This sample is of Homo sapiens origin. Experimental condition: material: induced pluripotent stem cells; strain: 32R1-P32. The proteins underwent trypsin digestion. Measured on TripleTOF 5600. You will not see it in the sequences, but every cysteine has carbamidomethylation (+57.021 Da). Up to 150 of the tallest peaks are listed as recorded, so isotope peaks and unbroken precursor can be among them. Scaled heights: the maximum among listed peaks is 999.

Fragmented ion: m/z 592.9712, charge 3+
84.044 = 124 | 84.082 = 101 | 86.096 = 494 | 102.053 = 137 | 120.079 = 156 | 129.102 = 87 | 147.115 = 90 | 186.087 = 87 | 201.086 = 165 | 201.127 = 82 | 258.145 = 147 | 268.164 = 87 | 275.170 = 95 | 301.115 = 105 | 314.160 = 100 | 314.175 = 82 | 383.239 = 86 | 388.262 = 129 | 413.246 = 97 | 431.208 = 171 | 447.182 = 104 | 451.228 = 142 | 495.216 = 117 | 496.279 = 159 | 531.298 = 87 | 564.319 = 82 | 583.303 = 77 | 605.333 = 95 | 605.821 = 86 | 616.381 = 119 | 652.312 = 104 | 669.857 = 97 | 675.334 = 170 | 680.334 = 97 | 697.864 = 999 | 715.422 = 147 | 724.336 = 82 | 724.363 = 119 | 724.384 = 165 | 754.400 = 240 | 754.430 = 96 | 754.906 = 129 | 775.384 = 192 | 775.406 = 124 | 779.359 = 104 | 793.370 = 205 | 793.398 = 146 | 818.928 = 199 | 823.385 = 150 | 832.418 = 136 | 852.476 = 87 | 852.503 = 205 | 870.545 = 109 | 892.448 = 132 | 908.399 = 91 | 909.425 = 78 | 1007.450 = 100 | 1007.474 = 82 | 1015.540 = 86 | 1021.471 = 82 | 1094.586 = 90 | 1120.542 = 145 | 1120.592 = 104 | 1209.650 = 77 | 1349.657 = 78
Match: LNSIGNYYKPWFFK
Confidence: 0.99
Monoisotopic mass: 1775.9035 Da | Explained intensity: 21% | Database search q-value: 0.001 | Species: Homo sapiens | Precursor neutral mass: 1775.892 Da | Residues whose order the peaks leave open: S3-I4, G5-Y7, P10-F13
Assignments: 84.08: K-NH3 immonium, 86.10: L/I immonium, 120.08: F immonium, 129.10: y(1)-H2O, 147.12: y(1), 675.33: y(10)++, 724.38: y(5), 775.41: y(12)++, 832.42: y(13)++, 852.48: y(6), 908.40: b(8)-NH3, 1015.54: y(7), 1349.66: y(10)